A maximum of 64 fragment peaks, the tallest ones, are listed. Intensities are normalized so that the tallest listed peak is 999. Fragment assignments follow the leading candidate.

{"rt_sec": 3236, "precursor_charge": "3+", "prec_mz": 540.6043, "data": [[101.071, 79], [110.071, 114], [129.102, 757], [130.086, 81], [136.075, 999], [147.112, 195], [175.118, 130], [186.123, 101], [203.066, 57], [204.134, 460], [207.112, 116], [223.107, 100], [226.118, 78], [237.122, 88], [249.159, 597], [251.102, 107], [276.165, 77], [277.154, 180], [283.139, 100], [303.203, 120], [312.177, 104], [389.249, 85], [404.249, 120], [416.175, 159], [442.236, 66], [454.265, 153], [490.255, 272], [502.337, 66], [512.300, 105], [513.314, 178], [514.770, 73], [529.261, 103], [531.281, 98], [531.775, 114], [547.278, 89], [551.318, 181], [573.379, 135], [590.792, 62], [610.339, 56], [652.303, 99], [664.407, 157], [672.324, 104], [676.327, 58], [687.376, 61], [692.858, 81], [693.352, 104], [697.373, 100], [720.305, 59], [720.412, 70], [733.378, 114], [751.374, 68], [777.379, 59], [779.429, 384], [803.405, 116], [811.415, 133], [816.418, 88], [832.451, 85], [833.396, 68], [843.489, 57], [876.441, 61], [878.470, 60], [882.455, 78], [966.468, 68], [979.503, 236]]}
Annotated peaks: 110.071 = immonium H, 136.075 = immonium Y, 175.118 = y1, 249.159 = a2, 277.154 = b2, 283.139 = internal-NPA, 490.255 = y9²⁺, 547.278 = y10²⁺, 590.792 = y11²⁺, 610.339 = y5, 672.324 = y12²⁺, 697.373 = y6, 811.415 = y7, 882.455 = y8, 979.503 = y9
Suggested sequence: YLYSNPANSAHLNR
Conf.: near certain
Chemical formula: C71H106N22O22; Calculated monoisotopic mass: 1618.7852 Da; Precursor mass error: +3.6 ppm; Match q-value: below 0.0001
Further peaks fit a co-eluting peptide: GDKDIFTVGK, charge 2, m/z 540.29; its peaks: 147.112 = y1, 204.134 = y2, 303.203 = y3, 404.249 = y4, 416.175 = b4, 529.261 = b5, 551.318 = y5, 676.327 = b6, 777.379 = b7, 779.429 = y7, 876.441 = b8

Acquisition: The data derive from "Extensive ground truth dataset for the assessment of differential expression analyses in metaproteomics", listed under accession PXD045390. Cleavage enzyme: trypsin. Run on Orbitrap Exploris 480, fragmented with HCD.